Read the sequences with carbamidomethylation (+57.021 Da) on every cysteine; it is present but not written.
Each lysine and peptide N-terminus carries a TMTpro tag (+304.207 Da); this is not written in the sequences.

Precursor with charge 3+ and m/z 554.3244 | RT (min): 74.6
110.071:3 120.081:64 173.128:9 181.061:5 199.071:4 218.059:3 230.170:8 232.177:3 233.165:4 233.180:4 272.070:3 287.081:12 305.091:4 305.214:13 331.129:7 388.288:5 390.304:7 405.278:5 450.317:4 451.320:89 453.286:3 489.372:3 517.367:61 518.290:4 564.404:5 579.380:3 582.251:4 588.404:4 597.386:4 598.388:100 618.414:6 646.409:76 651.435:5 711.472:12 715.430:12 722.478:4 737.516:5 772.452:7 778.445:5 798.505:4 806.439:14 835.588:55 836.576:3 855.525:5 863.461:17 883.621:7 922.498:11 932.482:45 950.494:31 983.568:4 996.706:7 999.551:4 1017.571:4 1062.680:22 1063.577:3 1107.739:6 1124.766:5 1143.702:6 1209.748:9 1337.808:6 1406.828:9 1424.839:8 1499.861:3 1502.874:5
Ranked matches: {"LVECGSLFK": "almost certain"}
Modifications: only the fixed ones
Error: -0.1 ppm
Matched intensity: 67%
From protein: Plexin-B2 (Plxnb2, A6K7K6)
Position in protein: 109-117
Taxon: Rattus norvegicus
Measured neutral mass: 1659.951 Da
Residues the ladder does not order: L1-V2
Fragment assignments:
110.071 3 unassigned
120.081 64 immonium F
173.128 9 unassigned
181.061 5 unassigned
199.071 4 unassigned
218.059 3 int CG
230.170 8 unassigned
232.177 3 unassigned
233.165 4 unassigned
233.180 4 unassigned
272.070 3 unassigned
287.081 12 int CGS-18
305.091 4 int CGS
305.214 13 tag ion
331.129 7 unassigned
388.288 5 unassigned
390.304 7 a1
405.278 5 unassigned
450.317 4 unassigned
451.320 89 y1
453.286 3 unassigned
489.372 3 a2
517.367 61 b2
518.290 4 unassigned
564.404 5 unassigned
579.380 3 unassigned
582.251 4 unassigned
588.404 4 unassigned
597.386 4 unassigned
598.388 100 y2
618.414 6 a3
646.409 76 b3
651.435 5 unassigned
711.472 12 y3
715.430 12 unassigned
722.478 4 unassigned
737.516 5 unassigned
772.452 7 unassigned
778.445 5 a4
798.505 4 y4
806.439 14 b4
835.588 55 unassigned
836.576 3 unassigned
855.525 5 y5
863.461 17 b5
883.621 7 unassigned
922.498 11 a6
932.482 45 b6-18
950.494 31 b6
983.568 4 unassigned
996.706 7 unassigned
999.551 4 unassigned
1017.571 4 unassigned
1062.680 22 unassigned
1063.577 3 b7
1107.739 6 unassigned
1124.766 5 unassigned
1143.702 6 unassigned
1209.748 9 unassigned
1337.808 6 unassigned
1406.828 9 unassigned
1424.839 8 unassigned
1499.861 3 unassigned
1502.874 5 unassigned

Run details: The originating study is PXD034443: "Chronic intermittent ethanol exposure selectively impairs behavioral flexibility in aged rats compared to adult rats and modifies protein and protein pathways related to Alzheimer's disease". This sample is of Rattus norvegicus origin. Recorded for this sample: material: hippocampus; time: aged (70 weeks old at start); tmt mix: ethanol gavage and water gavage rats; fraction: 13. enzyme=trypsin. Acquisition was done on Q Exactive HF.